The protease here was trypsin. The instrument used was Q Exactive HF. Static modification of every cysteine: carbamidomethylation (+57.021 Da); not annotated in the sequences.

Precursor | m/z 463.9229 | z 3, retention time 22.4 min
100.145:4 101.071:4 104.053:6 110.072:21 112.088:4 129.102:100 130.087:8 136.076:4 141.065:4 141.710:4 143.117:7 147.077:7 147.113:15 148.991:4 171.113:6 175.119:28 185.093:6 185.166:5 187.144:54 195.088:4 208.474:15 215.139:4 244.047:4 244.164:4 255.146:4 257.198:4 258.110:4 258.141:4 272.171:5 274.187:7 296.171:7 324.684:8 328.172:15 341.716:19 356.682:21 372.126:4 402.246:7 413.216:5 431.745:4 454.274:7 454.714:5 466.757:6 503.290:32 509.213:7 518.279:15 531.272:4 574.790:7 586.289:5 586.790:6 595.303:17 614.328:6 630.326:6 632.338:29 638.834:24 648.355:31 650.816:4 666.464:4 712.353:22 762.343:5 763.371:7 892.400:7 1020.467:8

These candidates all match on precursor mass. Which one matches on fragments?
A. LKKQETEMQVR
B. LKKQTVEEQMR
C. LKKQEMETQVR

C. Matching b and y ions: 7 for A, 4 for B and 9 for C.

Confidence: 0.99
Peak identities: Imm-Q at 101.071 | Imm-M at 104.053 | Imm-R-NH3 at 112.088 | y1 at 175.119 | y2 at 274.187 | y3 at 402.246 | y4 at 503.290 | y9(2+) at 574.790 | y5-H2O at 614.328 | y10-NH3(2+) at 630.326 | y5 at 632.338 | y10(2+) at 638.834 | y6 at 763.371 | y8 at 1020.467